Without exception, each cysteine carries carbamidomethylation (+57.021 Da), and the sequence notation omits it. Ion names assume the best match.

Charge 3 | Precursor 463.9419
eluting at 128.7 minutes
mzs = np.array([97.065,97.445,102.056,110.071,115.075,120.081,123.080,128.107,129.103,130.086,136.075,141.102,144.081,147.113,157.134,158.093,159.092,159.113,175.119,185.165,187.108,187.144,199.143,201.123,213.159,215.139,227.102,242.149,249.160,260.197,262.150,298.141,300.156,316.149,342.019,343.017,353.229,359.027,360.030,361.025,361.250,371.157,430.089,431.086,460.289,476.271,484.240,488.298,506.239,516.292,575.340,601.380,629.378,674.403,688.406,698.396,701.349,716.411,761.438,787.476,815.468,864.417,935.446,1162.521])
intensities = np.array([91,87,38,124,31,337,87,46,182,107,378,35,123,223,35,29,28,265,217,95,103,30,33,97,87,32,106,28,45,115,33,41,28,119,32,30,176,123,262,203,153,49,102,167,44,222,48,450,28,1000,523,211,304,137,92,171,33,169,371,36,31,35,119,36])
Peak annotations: 147.113 = y1; 260.197 = y2; 476.271 = y4; 575.340 = y5; 674.403 = y6; 761.438 = y7; 353.229 = b3; 516.292 = b4; 629.378 = b5; 716.411 = b6; 129.103 = y1-H2O; 130.086 = y1-NH3; 698.396 = b6-H2O; 488.298 = a4; 601.380 = a5; 159.113 = SV-CO internal; 187.108 = SV internal; 187.144 = TL-CO internal; 199.143 = VV internal; 201.123 = IS internal; 215.139 = TL internal; 298.141 = VDT-H2O internal; 316.149 = VDT internal; 136.075 = Y immonium
Plausible peptides:
- (+26.02)-RLGYISVVDTLK - 85%
Calculated mass: 1388.8028 Da
Intensity explained: 62%
Cleavages seen: 8 of 11
Observed mass: 1388.804 Da
Residues the ladder does not order: R1-G3, D9-T10

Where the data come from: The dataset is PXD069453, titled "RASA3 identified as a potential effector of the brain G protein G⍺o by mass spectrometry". The biological material was derived from Mus musculus. Recorded for this sample: material: whole brain lysate immunoprecipitate; treatment: control IgG IP; extract: gel plug in-gel tryptic digest. Digestion enzyme: trypsin. The mass spectrometer used was Q Exactive Plus, with HCD as the fragmentation method.